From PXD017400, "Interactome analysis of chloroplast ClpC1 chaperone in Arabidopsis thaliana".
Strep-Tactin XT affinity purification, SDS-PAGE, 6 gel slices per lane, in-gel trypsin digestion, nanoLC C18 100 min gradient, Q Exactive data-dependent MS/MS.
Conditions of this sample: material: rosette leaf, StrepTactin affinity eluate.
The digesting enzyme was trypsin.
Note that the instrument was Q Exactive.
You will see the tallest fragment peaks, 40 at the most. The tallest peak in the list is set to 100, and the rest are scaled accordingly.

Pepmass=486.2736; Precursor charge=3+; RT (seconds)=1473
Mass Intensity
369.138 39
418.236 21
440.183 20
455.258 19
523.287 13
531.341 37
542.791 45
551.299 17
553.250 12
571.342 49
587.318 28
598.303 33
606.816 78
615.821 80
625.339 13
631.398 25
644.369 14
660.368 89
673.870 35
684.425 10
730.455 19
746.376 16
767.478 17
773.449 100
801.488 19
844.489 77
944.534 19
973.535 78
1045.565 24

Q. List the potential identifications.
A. LIEQEAIELKDR
ID confidence: 99%
Close rivals: n/a

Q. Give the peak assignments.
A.
y6: 773.449
y5: 660.368
y10 2+: 615.821
y10-H2O 2+: 606.816
y8: 973.535
y7: 844.489
y9-NH3 2+: 542.791
y9 2+: 551.299

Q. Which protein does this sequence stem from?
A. DNA gyrase subunit A, chloroplastic/mitochondrial (GYRA, Q9CAF6), residues 562 to 573 (other genes whose proteins hold it: 1).